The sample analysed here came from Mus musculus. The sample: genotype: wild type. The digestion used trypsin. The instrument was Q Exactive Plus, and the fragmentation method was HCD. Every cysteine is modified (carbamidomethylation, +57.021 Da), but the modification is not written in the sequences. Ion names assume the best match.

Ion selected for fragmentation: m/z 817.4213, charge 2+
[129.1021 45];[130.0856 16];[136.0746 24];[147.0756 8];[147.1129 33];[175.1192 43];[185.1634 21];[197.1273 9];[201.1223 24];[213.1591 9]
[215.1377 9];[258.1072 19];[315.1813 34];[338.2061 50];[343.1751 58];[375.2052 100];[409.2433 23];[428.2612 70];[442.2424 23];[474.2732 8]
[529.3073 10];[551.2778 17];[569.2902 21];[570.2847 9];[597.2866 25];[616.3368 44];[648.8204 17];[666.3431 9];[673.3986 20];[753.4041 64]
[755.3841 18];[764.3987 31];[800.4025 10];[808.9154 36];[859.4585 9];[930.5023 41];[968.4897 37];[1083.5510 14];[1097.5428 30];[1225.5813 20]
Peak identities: 175.1192 (y1 +R) | 428.2612 (y4 +PVG) | 529.3073 (y5 +T) | 616.3368 (y6 +S) | 753.4041 (y7 +H) | 968.4897 (y9 +SQ) | 1097.5428 (y10 +E) | 1225.5813 (y11 +Q) | 648.8204 (y12(2+) +A) | 338.2061 (b3 +[-17.0265]-QLL) | 409.2433 (b4 +A) | 666.3431 (b6 +QE) | 197.1273 (a2) | 808.9154 (precursor-NH3(2+)) | 258.1072 (int. QE)
Suggested sequence: [-17.0265]-QLLAQESQHSTPVGR
Conf.: firm, 99%
Modifications: cyclisation to pyroglutamate on the N-terminus; Mass error: +3.7 ppm; Share of listed intensity explained: 43%; Bond coverage: 9 of 14; Order not shown by the fragments: Q1-L3, S7-Q8, P12-G14